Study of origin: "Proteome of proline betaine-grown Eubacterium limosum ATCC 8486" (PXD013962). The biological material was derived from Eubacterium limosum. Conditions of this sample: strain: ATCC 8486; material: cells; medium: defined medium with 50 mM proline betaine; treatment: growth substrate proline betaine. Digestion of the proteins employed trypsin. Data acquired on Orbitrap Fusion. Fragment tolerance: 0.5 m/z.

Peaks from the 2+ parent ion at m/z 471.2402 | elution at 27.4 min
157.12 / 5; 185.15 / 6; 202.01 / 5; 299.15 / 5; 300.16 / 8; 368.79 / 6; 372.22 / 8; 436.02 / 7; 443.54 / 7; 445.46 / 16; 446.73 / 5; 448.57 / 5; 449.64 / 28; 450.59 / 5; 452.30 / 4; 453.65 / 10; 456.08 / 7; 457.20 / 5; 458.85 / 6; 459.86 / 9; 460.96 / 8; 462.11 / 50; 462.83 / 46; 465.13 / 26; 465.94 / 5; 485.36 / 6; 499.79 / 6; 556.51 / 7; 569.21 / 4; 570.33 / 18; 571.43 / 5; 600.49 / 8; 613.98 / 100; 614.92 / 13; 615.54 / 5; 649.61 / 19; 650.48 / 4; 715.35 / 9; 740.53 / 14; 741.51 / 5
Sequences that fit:
1. NSGIFEFK (90%)
Mods: none | Chemical formula: C44H64N10O13 | Theoretical neutral mass: 940.4654 Da | Explained intensity: 22% | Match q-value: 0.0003 | Neutral mass: 940.466 Da
Annotated peaks:
| m/z | ion |
|---|---|
| 185.15 | b2-NH3 |
| 202.01 | b2 |
| 372.22 | b4 |
| 462.11 | precursor-H2O^2 |
| 570.33 | y4 |
| 571.43 | y4 isotope |
| 740.53 | y6 |
| 741.51 | y6 isotope |